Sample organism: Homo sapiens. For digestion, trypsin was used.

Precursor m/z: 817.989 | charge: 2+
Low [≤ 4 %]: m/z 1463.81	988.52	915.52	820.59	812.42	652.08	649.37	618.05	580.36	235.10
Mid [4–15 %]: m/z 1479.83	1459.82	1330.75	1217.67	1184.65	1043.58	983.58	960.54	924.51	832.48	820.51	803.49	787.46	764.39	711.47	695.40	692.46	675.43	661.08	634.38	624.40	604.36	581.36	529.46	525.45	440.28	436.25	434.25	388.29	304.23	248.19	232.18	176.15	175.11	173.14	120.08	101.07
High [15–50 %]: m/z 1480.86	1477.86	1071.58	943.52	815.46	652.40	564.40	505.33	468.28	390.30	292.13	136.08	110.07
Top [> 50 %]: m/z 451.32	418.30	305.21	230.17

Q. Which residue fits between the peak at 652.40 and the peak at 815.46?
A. The spacing of 163.06 matches tyrosine (Y), whose residue mass is 163.06.

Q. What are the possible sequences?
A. (+304.21)-ISFYQQIK(+304.21)
Certainty: 0.99
Close rivals: nothing close

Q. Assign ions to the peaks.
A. 451.32 = y1; 305.21 = intact tag; 418.30 = b1; 564.40 = y2; 390.30 = a1; 652.40 = b3; 505.33 = b2; 1071.58 = b6; 815.46 = b4; 943.52 = b5; 136.08 = Imm-Y; 292.13 = int(YQ); 692.46 = y3; 983.58 = y5; 624.40 = a3; 820.51 = y4; 120.08 = Imm-F; 1217.67 = y7; 634.38 = b3-H2O; 675.43 = y3-NH3; 101.07 = Imm-Q; 803.49 = y4-NH3; 915.52 = a5

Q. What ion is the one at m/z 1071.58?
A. Peak at m/z 1071.58, assigned b6: the first 6 residues (ISFYQQ), charge 1+.

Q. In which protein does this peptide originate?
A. Nesprin-2 (SYNE2, Q8WXH0), residues 4878 to 4885.

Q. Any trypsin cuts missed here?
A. The peptide contains none.